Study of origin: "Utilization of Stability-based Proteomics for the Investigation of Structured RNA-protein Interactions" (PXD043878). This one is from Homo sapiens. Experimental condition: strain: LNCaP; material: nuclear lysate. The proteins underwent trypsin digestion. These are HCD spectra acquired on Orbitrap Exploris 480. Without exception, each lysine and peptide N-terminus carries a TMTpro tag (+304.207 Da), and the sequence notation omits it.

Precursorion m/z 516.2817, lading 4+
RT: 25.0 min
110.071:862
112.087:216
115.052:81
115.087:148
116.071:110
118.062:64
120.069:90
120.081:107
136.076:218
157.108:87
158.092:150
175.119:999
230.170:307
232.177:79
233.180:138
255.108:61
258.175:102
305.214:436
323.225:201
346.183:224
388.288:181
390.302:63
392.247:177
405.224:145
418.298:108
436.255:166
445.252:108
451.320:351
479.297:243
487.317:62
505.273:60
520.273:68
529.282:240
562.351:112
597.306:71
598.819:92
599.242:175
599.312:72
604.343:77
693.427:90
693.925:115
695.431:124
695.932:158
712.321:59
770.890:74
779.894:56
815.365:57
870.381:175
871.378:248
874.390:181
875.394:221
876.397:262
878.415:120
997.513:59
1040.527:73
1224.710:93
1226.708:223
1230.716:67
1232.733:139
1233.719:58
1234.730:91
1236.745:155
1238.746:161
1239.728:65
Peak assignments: {"y1": 175.119, "cleaved tag": 305.214, "y10++": 529.282, "imm. R-NH3": 112.087, "b1": 392.247, "y1-NH3": 158.092, "y11+++": 405.224, "b3": 562.351, "y4++": 258.175, "y11-NH3++": 598.819, "y1-H2O": 157.108, "y15-NH3++": 770.890, "y10-NH3": 1040.527, "y10-H2O++": 520.273, "b2-H2O": 487.317}
First choice: SIGTAN(+0.98)RPMGAGEALRR
Estimated confidence: 0.70
Other possibilities: SIGTANRPMGAGEALRR isolated at M+1 (0.05)
A deamidated peptide is hard to tell from a heavier isotope of the unmodified one.
Measured neutral mass: 2061.098 Da